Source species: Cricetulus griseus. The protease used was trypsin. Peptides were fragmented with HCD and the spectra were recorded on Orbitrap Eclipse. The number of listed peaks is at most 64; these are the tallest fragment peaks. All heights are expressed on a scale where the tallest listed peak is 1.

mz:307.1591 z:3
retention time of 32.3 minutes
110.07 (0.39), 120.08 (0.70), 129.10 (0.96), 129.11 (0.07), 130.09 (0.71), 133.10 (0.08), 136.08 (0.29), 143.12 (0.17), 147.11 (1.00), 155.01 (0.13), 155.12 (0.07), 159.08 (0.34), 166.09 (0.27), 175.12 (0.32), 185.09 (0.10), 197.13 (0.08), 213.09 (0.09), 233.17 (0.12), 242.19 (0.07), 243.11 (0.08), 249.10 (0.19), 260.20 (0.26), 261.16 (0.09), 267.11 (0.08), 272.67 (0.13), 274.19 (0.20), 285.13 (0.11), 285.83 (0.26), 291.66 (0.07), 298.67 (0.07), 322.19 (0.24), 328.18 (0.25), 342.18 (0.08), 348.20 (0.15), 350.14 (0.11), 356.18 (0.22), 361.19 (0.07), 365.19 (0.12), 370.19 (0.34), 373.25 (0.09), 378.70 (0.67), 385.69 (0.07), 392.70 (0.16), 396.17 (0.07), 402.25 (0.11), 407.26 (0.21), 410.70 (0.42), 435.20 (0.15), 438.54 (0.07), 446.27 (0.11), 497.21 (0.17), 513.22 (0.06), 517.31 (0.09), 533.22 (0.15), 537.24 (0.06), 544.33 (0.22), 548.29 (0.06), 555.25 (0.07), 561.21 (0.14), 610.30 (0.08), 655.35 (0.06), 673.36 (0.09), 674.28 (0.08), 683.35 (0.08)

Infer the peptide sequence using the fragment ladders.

Precursor neutral mass is 918.455 Da (m/z 307.1591, charge state 3+).

y ladder, starting at 19.018 for water plus a proton, read from the C-terminus:
y1 147.11: +128.09 = K
y2 260.20: +113.09 = L/I
y3 407.26: +147.06 = F
y4 544.33: +137.07 = H
y5 673.36: +129.03 = E
From the end of the y ladder to the whole peptide (MH+): 246.10 = perhaps M(+15.99) + V (order unknown)

Together the steps give (246.10 Da)EHFLK, with each open stretch written as its mass. L = Leu or Ile.

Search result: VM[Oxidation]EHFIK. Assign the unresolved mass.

Gap 246.10 -> VM[Oxidation] (246.104)
Its calculated mass is 918.463 Da, and the precursor gives 918.455.

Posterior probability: 99%
Peak labels: 147.11 is y(1), 129.10 is y(1)-H2O, 130.09 is y(1)-NH3, 120.08 is imm(F), 378.70 is y(6)-CH4SO++, 410.70 is y(6)++, 110.07 is imm(H), 285.83 is parent-CH4SO+++, 260.20 is y(2), 328.18 is y(5)-H2O++, 544.33 is y(4), 407.26 is y(3), 561.21 is internal M[Oxidation]EHF, 272.67 is y(4)++, 673.36 is y(5), 242.19 is y(2)-H2O, 655.35 is y(5)-H2O, 513.22 is b(4)